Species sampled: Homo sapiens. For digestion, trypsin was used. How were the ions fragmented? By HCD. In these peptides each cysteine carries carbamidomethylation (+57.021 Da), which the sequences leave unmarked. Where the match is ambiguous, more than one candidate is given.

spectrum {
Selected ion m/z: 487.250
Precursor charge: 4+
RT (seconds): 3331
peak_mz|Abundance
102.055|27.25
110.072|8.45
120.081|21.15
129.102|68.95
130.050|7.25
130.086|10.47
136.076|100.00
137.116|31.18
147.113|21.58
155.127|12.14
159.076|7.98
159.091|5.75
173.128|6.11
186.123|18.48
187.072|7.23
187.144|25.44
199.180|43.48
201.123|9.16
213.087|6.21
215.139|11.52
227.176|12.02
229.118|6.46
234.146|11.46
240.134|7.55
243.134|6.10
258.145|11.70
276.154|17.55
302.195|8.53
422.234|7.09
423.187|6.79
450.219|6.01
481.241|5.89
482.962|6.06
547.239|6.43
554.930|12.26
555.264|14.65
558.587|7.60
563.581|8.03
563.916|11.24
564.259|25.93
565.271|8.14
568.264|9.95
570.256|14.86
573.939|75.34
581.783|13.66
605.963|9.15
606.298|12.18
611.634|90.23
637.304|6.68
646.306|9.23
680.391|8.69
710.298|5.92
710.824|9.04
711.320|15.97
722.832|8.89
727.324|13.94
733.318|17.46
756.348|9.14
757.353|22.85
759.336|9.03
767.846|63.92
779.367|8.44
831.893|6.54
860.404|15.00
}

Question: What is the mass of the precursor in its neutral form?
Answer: 1944.971 Da; that is (m/z − 1.00728) times 4.

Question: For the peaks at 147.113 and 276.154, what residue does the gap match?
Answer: The match is glutamate (E): gap 129.041, residue mass 129.043.

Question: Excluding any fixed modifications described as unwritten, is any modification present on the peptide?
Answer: Modifications to report: none.

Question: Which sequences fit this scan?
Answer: ILGKNEETLREEEEEK - very strong, 99%

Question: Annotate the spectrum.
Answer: [(611.634, "y(15)(3+)"), (573.939, "y(14)(3+)"), (129.102, "y(1)-H2O"), (767.846, "y(12)(2+)"), (199.180, "a(2)"), (102.055, "imm(E)"), (147.113, "y(1)"), (276.154, "y(2)"), (860.404, "y(14)(2+)"), (555.264, "y(13)(3+) iso1"), (581.783, "y(9)(2+)"), (554.930, "y(13)(3+)"), (227.176, "b(2)"), (258.145, "y(2)-H2O"), (130.086, "y(1)-NH3"), (646.306, "y(10)(2+)"), (710.824, "y(11)(2+)"), (759.336, "y(12)-NH3(2+)"), (637.304, "y(10)-H2O(2+)"), (831.893, "y(13)(2+)")]